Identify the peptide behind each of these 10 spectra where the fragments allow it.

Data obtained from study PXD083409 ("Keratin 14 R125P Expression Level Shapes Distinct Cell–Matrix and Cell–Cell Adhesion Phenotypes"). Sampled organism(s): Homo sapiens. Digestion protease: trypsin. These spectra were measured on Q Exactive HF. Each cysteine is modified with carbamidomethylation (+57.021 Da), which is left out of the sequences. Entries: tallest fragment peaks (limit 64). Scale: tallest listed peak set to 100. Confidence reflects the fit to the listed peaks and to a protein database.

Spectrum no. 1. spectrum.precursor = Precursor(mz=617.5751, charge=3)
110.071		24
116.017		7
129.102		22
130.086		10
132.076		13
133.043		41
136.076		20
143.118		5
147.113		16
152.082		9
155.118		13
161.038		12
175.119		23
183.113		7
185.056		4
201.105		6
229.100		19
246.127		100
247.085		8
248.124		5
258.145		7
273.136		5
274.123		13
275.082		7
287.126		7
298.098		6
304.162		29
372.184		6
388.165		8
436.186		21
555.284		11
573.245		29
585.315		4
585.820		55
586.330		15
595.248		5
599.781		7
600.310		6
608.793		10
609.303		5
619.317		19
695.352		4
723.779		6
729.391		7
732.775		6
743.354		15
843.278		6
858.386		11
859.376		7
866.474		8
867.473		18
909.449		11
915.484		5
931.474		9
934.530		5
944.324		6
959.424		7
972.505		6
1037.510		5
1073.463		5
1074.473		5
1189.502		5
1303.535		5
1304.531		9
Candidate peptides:
  CLNCNDN[Deamidated]TDGIHCEK (80%)
  CLNCN[Deamidated]DNTDGIHCEK (15%)
The doubt is over which residue is modified.
Source protein: Laminin subunit gamma-2 (LAMC2, Q13753)
Position in protein: 53-67
Observed mass: 1849.703 Da
Matched peaks, assuming the first: imm. H (110.071); y1-H2O (129.102); y1-NH3 (130.086); a1 (133.043); y1 (147.113); a2 (246.127); internal NC-CO (247.085); y2-H2O (258.145); b2 (274.123); internal NC (275.082); y4²⁺ (287.126); internal HC (298.098); y6²⁺ (372.184); b3 (388.165); y3 (436.186); y4 (573.245); y10²⁺ (595.248); y12-NH3²⁺ (723.779); y6 (743.354); y7 (858.386); y8 (959.424); y9 (1074.473); y10 (1189.502); y11 (1303.535)

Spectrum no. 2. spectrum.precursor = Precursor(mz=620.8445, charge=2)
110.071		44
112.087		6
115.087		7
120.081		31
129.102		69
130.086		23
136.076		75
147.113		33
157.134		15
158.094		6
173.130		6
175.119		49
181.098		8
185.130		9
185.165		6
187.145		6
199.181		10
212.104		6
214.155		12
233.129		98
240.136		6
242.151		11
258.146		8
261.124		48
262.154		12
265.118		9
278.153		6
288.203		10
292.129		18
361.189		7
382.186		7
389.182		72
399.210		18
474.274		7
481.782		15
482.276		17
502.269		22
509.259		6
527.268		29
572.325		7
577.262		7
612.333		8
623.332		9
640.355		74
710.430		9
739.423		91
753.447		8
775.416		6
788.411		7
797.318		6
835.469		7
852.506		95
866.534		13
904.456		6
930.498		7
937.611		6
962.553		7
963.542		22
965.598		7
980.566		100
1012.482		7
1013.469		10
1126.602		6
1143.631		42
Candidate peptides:
  PYQLVLQHSR (99%)
Molecular formula: C56H89N17O15
Mass error: +1.6 ppm
Source protein: Transforming growth factor-beta-induced protein ig-h3 (TGFBI, Q15582)
Position in protein: 29-38
Observed mass: 1239.674 Da
Stretches of unproven order: none
Matched peaks: imm. H (110.071); imm. R-NH3 (112.087); imm. Y (136.076); y1-NH3 (158.094); y1 (175.119); internal QL-CO (214.155); a2 (233.129); internal QL (242.151); b2 (261.124); y2 (262.154); internal YQ (292.129); a3 (361.189); y3-NH3 (382.186); b3 (389.182); y3 (399.210); a4 (474.274); y8-H2O²⁺ (481.782); y8-NH3²⁺ (482.276); b4 (502.269); y4-H2O (509.259); y4 (527.268); precursor-NH3²⁺ (612.333); y5-NH3 (623.332); y5 (640.355); y6 (739.423); y7 (852.506); y8-H2O (962.553); y8-NH3 (963.542); y8 (980.566); y9-NH3 (1126.602); y9 (1143.631)

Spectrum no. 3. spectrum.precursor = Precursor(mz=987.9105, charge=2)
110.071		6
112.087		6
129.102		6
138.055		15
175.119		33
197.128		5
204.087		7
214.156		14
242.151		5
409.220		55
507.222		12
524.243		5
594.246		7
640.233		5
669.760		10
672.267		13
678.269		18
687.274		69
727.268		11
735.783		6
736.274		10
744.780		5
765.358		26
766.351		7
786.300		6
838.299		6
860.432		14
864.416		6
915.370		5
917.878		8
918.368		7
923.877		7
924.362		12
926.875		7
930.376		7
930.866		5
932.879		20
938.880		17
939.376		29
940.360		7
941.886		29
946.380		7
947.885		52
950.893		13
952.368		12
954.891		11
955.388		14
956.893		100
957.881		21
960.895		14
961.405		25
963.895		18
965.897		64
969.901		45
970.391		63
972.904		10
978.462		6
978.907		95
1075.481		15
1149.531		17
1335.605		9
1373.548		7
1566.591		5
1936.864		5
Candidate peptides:
  QISGTDGEGNNVPSGDFSR and a calcium ion in place of two protons (+37.947 Da), position not fixed by the fragments (90%)
Source protein: Laminin subunit alpha-3 (LAMA3, Q16787)
Position in protein: 1950-1968
Observed mass: 1973.806 Da
Matched peaks: imm. R-NH3 (112.087); y1 (175.119); a2 (214.156); b2 (242.151); y3 (409.220); y4-NH3 (507.222); y4 (524.243); b6 (640.233); y14-H2O²⁺ (735.783); y14-NH3²⁺ (736.274); y14²⁺ (744.780); y7 (765.358); y15-H2O²⁺ (786.300); y8 (864.416); y18-NH3²⁺ (915.370); y18²⁺ (923.877); y9 (978.462); precursor-H2O²⁺ (978.907); y10-NH3 (1075.481); y11 (1149.531); y13 (1335.605); b16 (1566.591)

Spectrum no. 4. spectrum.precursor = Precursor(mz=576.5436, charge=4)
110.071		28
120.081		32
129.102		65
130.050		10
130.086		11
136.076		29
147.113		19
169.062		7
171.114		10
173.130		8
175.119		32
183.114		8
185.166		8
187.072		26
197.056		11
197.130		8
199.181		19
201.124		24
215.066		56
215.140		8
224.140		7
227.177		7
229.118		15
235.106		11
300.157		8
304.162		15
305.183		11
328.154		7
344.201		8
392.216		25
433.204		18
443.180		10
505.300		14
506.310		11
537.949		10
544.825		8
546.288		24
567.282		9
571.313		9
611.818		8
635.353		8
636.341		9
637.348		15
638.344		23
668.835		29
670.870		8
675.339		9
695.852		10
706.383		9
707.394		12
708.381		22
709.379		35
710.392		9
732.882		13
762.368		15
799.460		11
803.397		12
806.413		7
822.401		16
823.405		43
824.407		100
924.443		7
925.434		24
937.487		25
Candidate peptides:
  [Acetyl]-AKTQINSQLRPMMSELEER (30%)
  something else (70%)
Observed mass: 2302.145 Da
Matched peaks: y1 (175.119); b2-H2O (224.140); y2 (304.162); y3 (433.204); y4 (546.288); y5 (675.339); y11²⁺ (695.852); y6 (762.368); y13²⁺ (803.397); b14-NH3²⁺ (806.413)

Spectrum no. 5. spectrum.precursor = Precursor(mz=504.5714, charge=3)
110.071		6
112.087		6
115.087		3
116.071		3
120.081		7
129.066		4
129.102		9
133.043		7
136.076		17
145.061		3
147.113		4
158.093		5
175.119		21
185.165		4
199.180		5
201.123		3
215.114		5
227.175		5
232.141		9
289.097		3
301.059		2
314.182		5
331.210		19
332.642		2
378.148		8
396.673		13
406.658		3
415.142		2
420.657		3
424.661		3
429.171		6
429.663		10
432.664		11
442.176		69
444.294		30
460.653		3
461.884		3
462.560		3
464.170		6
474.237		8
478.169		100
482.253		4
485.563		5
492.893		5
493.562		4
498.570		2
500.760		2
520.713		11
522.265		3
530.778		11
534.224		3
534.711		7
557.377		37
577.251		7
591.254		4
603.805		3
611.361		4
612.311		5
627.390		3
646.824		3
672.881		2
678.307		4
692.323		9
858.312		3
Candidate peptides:
  GACYPPVGDLLVGR with a calcium ion in place of two protons (+37.947 Da); the site is not settled (90%)
Source protein: Laminin subunit beta-3 (LAMB3, Q13751)
Position in protein: 24-37
Observed mass: 1510.692 Da
Matched peaks: imm. R-NH3 (112.087); b2 (129.066); imm. C(cam) (133.043); imm. Y (136.076); y1-NH3 (158.093); y1 (175.119); y2-NH3 (215.114); y2 (232.141); b3 (289.097); y3-NH3 (314.182); y3 (331.210); y4 (444.294); y12³⁺ (461.884); y9²⁺ (482.253); y13³⁺ (485.563); precursor-H2O³⁺ (498.570); y10-NH3²⁺ (522.265); y10²⁺ (530.778); y5 (557.377); y11²⁺ (612.311); y12²⁺ (692.323)

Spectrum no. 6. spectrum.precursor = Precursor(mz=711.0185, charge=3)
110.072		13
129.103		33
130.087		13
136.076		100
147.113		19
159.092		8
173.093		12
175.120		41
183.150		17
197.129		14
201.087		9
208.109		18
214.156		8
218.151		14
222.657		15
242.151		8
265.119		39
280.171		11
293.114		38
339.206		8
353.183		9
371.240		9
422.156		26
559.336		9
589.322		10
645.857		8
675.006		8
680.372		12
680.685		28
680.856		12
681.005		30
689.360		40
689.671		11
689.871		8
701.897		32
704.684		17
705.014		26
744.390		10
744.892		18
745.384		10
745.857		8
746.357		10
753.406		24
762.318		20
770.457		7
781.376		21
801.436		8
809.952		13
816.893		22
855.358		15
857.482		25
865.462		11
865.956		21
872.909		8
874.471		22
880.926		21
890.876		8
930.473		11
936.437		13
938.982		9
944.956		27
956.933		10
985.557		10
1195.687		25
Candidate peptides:
  QLQQAAQEQAALREECTR picked at isotope +1 (90%)
Molecular formula: C85H144N30O32S
Source protein: Pericentrin (PCNT, O95613)
Position in protein: 1371-1388
Observed mass: 2130.034 Da (M+1 peak)
Stretches of unproven order: Q1-L2, Q7-T17
Matched peaks: y1 (175.120); a2 (214.156); b2 (242.151); b3-NH3 (353.183); precursor-H2O³⁺ (704.684); precursor-NH3³⁺ (705.014); y12²⁺ (745.857); y12²⁺ isotope (746.357); y13²⁺ (781.376); y14²⁺ (816.893); y15²⁺ (880.926); y16-NH3²⁺ (936.437); y16²⁺ (944.956)

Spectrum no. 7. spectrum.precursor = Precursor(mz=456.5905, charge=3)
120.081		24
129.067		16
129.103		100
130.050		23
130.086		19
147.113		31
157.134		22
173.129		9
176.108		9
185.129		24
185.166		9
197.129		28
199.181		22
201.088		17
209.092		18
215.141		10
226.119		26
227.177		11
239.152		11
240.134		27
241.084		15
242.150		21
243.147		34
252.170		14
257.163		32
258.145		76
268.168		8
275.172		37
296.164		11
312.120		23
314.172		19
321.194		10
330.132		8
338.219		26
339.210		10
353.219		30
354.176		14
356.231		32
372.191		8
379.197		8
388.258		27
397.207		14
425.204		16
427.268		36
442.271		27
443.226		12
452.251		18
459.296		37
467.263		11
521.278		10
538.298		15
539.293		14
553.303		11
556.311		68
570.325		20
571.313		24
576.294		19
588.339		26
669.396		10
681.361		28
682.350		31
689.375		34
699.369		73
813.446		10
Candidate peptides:
  NKLAELE[Dehydrated]EALQK (70%)
  NKLAELEE[Dehydrated]ALQK (20%)
The doubt is over which residue is modified.
Source protein: Keratin, type II cytoskeletal 5 (KRT5, P13647)
Position in protein: 430-441
Observed mass: 1366.750 Da
Matched peaks, assuming the first: y1-H2O (129.103); y1-NH3 (130.086); y1 (147.113); internal LA-CO (157.134); internal LA (185.129); internal AE (201.088); b2-NH3 (226.119); internal E[Dehydrated]E (241.084); internal LQ (242.150); b2 (243.147); y2-H2O (257.163); y2-NH3 (258.145); y2 (275.172); internal LAE-H2O (296.164); internal E[Dehydrated]EA (312.120); internal LAE (314.172); b3-H2O (338.219); b3 (356.231); y3 (388.258); internal AELE[Dehydrated] (425.204); b4 (427.268); y4-NH3 (442.271); y4 (459.296); b5-H2O (538.298); b5 (556.311); y5-H2O (570.325); y5-NH3 (571.313); y5 (588.339); b6 (669.396); y6-H2O (681.361); y6-NH3 (682.350); y6 (699.369)

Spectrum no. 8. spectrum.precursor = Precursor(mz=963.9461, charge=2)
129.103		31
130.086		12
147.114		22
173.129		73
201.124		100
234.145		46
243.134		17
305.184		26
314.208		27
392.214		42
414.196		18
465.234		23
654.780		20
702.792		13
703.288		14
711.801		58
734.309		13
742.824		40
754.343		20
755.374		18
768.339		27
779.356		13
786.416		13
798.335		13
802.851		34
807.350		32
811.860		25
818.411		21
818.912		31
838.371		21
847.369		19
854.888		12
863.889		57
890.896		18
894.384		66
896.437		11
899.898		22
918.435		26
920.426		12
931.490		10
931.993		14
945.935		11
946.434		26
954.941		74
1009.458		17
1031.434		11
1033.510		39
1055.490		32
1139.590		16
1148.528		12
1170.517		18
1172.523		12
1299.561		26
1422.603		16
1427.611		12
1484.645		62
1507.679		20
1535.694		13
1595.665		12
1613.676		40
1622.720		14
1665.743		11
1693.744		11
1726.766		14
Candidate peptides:
  SLLEGQEDHYNNLSASK plus a sodium ion in place of a proton (+21.982 Da), site not determined (90%)
Source protein: Keratin, type I cytoskeletal 19 (KRT19, P08727)
Position in protein: 382-398
Observed mass: 1925.878 Da
Matched peaks: y1-H2O (129.103); y1-NH3 (130.086); y1 (147.114); a2 (173.129); b2 (201.124); y2 (234.145); internal LE (243.134); y3 (305.184); b3 (314.208); y4 (392.214); b11²⁺ (654.780); b12-H2O²⁺ (702.792); b12-NH3²⁺ (703.288); b12²⁺ (711.801); y13-NH3²⁺ (734.309); y13²⁺ (742.824); b13²⁺ (768.339); b7 (779.356); y14-H2O²⁺ (798.335); b14-H2O²⁺ (802.851); y14²⁺ (807.350); b14²⁺ (811.860); b15-H2O²⁺ (838.371); b15²⁺ (847.369); y15-H2O²⁺ (854.888); y15²⁺ (863.889); b16²⁺ (890.896); b8 (894.384); y8 (896.437); y16²⁺ (920.426); precursor-H2O²⁺ (954.941); b9 (1031.434); y9 (1033.510); y10 (1148.528); y11 (1299.561); b12 (1422.603); y12 (1427.611); y13 (1484.645); a13 (1507.679); b13 (1535.694); y14-H2O (1595.665); y14 (1613.676); b14 (1622.720); a15 (1665.743); b15 (1693.744); y15 (1726.766)

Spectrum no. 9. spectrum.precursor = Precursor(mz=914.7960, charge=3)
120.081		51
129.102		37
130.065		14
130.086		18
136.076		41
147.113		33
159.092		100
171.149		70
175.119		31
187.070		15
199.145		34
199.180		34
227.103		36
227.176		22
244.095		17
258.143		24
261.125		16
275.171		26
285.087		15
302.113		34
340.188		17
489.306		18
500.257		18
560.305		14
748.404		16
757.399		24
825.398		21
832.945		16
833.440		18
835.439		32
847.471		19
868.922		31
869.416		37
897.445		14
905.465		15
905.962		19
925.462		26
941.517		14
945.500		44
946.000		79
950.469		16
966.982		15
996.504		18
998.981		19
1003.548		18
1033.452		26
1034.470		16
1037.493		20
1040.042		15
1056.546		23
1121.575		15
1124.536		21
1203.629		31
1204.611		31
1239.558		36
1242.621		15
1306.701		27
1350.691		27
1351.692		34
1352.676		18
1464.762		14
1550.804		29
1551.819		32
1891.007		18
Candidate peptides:
  VVWDYSTPEISLFSEEGLKGEQ[Deamidated]VK picked at isotope +1 (75%)
  VVWDYSTPEISLFSEEGLKGEQVK picked at isotope +2 (15%)
The 1 Da shift has two readings: isotope or deamidation.
Source protein: Beta/gamma crystallin domain-containing protein 2 (CRYBG2, Q8N1P7)
Position in protein: 1066-1089
Observed mass: 2741.366 Da (M+1 peak)
Matched peaks, assuming the first: imm. F (120.081); y1-H2O (129.102); y1-NH3 (130.086); imm. Y (136.076); y1 (147.113); imm. W (159.092); a2 (171.149); b2 (199.145); internal PEI (340.188); b4 (500.257); y15²⁺ (832.945); y15²⁺ isotope (833.440); y16²⁺ (897.445); y17²⁺ (946.000); y18²⁺ (996.504); y19²⁺ (1040.042); y20²⁺ (1121.575); y11 (1204.611); y12 (1351.692); y13 (1464.762); y14 (1551.819); y17 (1891.007)

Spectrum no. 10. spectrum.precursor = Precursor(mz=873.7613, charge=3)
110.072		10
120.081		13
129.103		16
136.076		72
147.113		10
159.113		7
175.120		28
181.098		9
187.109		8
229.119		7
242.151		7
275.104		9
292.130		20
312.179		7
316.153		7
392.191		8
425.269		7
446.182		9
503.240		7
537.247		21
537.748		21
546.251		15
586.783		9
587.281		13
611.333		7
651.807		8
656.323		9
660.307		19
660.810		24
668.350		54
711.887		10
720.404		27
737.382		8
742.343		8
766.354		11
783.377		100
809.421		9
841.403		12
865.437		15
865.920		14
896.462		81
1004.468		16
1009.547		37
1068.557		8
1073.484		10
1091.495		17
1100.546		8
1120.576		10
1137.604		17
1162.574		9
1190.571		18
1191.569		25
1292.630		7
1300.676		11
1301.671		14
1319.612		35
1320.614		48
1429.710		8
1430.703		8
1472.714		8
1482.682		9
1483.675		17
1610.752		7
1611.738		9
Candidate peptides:
  CERPLQGYSVEYQLLN[Deamidated]GGELHR (99%)
Molecular formula: C113H175N33O37S
Mass error: +2.8 ppm
Source protein: Integrin beta-4 (ITGB4, P16144)
Position in protein: 1553-1574
Observed mass: 2618.262 Da
Stretches of unproven order: C1-R3, P4-L5, Q6-G7, G18-E19
Matched peaks: imm. H (110.072); imm. Y (136.076); internal SV-CO (159.113); y1 (175.120); internal SV (187.109); internal VE (229.119); internal LQ (242.151); internal YQ (292.130); y2 (312.179); internal SVE (316.153); y7²⁺ (392.191); y3 (425.269); b3 (446.182); b9-H2O²⁺ (537.247); b9-H2O²⁺ isotope (537.748); b9²⁺ (546.251); b10-H2O²⁺ (586.783); b10-NH3²⁺ (587.281); y5 (611.333); b5 (656.323); b11²⁺ (660.307); b11²⁺ isotope (660.810); y6 (668.350); y7 (783.377); b7 (841.403); y8 (896.462); b8 (1004.468); y9 (1009.547); b9-H2O (1073.484); b9 (1091.495); y10-NH3 (1120.576); y10 (1137.604); a10 (1162.574); b10 (1190.571); b10 isotope (1191.569); y11 (1300.676); y11 isotope (1301.671); b11 (1319.612); b11 isotope (1320.614); y12 (1429.710); y12 isotope (1430.703); b12 (1482.682); b13 (1610.752)